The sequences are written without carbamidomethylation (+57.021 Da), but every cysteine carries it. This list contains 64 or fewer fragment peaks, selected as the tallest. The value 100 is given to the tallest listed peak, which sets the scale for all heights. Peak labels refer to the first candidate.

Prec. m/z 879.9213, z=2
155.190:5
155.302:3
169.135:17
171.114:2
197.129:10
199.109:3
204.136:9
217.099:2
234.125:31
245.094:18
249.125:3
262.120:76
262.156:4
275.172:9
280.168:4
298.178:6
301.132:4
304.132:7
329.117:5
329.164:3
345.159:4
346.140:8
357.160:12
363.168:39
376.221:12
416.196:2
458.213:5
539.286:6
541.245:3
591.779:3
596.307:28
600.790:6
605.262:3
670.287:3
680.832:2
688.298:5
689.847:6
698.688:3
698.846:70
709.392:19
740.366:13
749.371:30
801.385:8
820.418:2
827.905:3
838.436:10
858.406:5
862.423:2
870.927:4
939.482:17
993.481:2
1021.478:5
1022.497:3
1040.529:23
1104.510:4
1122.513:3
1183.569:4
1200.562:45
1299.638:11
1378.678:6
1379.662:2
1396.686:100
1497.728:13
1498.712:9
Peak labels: -
First choice: no peptide assigned
Precursor neutral mass: 1757.828 Da

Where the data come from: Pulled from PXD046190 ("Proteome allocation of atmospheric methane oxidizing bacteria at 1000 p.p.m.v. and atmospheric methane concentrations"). Species listed for the study: Methylocystis rosea SV97 and Methylocapsa palsarum. The proteins had been digested by trypsin. Run on Orbitrap Exploris 480, fragmented with HCD.